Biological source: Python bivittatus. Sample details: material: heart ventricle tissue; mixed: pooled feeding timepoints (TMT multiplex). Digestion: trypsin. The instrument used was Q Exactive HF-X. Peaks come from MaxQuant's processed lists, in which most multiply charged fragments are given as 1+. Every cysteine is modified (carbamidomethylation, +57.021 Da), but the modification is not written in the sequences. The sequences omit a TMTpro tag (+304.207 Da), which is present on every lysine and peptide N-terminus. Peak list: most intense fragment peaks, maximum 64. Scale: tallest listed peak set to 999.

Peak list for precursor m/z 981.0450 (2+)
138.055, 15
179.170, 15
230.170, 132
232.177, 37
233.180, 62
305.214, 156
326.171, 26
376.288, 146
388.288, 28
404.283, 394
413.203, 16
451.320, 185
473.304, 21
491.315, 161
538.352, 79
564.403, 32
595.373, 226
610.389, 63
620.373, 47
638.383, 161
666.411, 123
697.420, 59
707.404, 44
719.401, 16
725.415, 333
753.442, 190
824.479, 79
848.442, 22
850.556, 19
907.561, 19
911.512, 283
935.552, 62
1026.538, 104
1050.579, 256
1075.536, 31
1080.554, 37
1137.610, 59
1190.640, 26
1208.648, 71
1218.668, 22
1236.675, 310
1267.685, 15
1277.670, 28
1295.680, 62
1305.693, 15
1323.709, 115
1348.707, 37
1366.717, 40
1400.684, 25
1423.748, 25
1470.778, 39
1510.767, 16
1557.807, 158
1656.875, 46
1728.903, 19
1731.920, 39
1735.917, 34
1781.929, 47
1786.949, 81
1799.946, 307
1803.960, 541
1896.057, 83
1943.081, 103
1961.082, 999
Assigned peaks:
451.32 → y1
538.35 → y2
595.37 → y3
666.41 → y4
753.44 → y5
824.48 → y6
911.51 → y7
1026.54 → y8
1236.68 → y10
1323.71 → y11
1470.78 → y12
1557.81 → y13
404.28 → b1
491.32 → b2
638.38 → b3
725.42 → b4
935.55 → b6
1050.58 → b7
1137.61 → b8
1208.65 → b9
1295.68 → b10
1366.72 → b11
1423.75 → b12
1510.77 → b13
1218.67 → y10-H2O
1305.69 → y11-H2O
473.30 → b2-H2O
620.37 → b3-H2O
707.40 → b4-H2O
1190.64 → b9-H2O
1277.67 → b10-H2O
1348.71 → b11-H2O
376.29 → a1
610.39 → a3
697.42 → a4
907.56 → a6
1267.69 → a10
1961.08 → precursor
326.17 → PLN(deam) internal
413.20 → SPLN(deam) internal
305.21 → intact tag
Proposed peptides:
1. VSFSPLN(deam)SASAGSK, 0.99
Mods: deamidation on N7; Formula: C74[13C]14H143N17[15N]4O28; Calculated monoisotopic mass: 1960.0763 Da; Error: -0.4 ppm; Share of listed intensity explained: 75%; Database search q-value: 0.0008; From protein: LIM domain-binding protein 3-like isoform X1 (LOC103060090, A0A9F5MYT2); Protein positions: 118-131; Neutral mass: 1960.075 Da; Residues the ladder does not order: P5-L6